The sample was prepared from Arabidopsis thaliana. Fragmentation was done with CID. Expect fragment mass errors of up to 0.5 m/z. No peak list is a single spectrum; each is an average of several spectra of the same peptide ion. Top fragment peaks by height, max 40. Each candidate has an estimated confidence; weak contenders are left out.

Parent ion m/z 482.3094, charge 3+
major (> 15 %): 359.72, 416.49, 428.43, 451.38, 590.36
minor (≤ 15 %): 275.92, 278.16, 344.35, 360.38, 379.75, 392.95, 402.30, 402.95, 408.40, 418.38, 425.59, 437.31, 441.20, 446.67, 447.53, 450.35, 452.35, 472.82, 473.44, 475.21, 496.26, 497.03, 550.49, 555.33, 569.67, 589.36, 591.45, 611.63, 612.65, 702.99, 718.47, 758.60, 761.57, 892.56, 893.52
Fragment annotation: 451.38 y1 +K(itraq8); 758.60 y4 +PPI; 428.43 y5^2+ +P; 590.36 b2 +(itraq8)-WV; 452.35 y1 M+1; 591.45 b2 M+1
Likeliest peptide: (itraq8)-WVPPPIK(itraq8)
P(correct): 0.90
PTMs: an iTRAQ 8-plex tag on the N-terminus and an iTRAQ 8-plex tag on K7 | Intensity explained: 47% | Residues whose order the peaks leave open: W1-V2, P4-I6